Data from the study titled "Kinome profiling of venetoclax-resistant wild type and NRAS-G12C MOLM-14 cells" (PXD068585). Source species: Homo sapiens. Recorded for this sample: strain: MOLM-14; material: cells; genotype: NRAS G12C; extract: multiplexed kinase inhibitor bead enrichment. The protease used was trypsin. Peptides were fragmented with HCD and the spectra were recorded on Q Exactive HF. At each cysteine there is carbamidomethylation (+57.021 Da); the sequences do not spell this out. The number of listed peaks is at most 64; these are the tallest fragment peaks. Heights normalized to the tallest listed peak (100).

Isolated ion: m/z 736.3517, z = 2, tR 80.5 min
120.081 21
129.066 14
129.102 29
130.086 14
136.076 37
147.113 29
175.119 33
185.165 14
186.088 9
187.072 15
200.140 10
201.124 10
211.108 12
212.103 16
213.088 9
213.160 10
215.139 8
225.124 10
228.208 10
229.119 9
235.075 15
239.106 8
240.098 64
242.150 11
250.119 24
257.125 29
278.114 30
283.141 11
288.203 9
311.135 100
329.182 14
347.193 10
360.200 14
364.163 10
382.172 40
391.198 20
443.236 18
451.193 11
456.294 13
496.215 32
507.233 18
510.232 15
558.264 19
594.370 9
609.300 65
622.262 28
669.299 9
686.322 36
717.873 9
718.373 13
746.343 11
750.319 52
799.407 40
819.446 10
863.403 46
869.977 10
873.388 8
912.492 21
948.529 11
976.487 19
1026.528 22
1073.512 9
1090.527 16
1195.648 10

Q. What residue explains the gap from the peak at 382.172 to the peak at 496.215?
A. For a gap of 114.043, the match is asparagine (N), with residue mass 114.043.

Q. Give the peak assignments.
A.
175.119  y1
360.200  y3
507.233  y4
622.262  y5
750.319  y6
863.403  y7
976.487  y8
1090.527  y9
240.098  b2
311.135  b3
382.172  b4
496.215  b5
609.300  b6
443.236  y4-CH4SO
558.264  y5-CH4SO
686.322  y6-CH4SO
799.407  y7-CH4SO
912.492  y8-CH4SO
1026.528  y9-CH4SO
1073.512  y9-NH3
364.163  b4-H2O
212.103  a2
283.141  a3
186.088  int AN
242.150  int LQ
257.125  int AAN

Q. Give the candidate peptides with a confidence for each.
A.
* (pyro)-QQAANLLQDM(ox)GQR, almost certain, 99%

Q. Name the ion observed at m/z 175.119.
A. The identity of the m/z 175.119 peak is y1: the last residue (R), charge 1+.

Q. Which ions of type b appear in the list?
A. b2, b3, b4, b5 and b6.